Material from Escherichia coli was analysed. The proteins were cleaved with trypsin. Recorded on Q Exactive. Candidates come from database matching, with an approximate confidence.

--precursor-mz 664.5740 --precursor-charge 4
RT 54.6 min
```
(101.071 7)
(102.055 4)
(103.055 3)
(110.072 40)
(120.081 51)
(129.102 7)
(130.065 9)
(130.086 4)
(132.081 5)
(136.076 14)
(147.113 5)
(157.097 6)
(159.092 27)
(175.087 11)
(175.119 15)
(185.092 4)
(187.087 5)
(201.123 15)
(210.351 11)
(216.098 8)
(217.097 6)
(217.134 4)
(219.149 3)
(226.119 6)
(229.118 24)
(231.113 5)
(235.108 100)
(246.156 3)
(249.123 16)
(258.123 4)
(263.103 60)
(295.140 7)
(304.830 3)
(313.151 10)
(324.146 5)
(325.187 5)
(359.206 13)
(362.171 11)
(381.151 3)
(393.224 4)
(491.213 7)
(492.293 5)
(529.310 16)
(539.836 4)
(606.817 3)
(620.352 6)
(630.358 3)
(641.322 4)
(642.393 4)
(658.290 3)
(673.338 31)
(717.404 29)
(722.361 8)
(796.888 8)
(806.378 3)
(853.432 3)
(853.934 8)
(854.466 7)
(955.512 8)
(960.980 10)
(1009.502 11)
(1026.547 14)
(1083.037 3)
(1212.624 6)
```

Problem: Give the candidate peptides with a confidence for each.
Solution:
  DFVEFPSQINEHWATHPQVFAR (confidence 99%)

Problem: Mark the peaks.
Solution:
- 175.119: y(1)
- 246.156: y(2)
- 393.224: y(3)
- 492.293: y(4)
- 620.352: y(5)
- 717.404: y(6)
- 359.206: y(6)++
- 854.466: y(7)
- 955.512: y(8)
- 1026.547: y(9)
- 1212.624: y(10)
- 606.817: y(10)++
- 796.888: y(13)++
- 853.432: y(14)++
- 960.980: y(16)++
- 1009.502: y(17)++
- 673.338: y(17)+++
- 1083.037: y(18)++
- 722.361: y(18)+++
- 263.103: b(2)
- 362.171: b(3)
- 491.213: b(4)
- 235.108: a(2)
- 157.097: int. PS-CO
- 185.092: int. PS
- 201.123: int. VE-CO
- 216.098: int. SQ
- 226.119: int. PQ
- 229.118: int. VE
- 258.123: int. WA
- 295.140: int. PSQ-H2O
- 313.151: int. PSQ
- 324.146: int. HW
- 325.187: int. PQV
- 381.151: int. NEH
- 101.071: immonium Q
- 102.055: immonium E
- 110.072: immonium H
- 120.081: immonium F
- 159.092: immonium W

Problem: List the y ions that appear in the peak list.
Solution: y1, y2, y3, y4, y5, y6, y7, y8, y9, y10, y13, y14, y16, y17 and y18.

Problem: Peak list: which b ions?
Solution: b2, b3 and b4.

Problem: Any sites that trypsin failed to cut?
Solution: None were missed.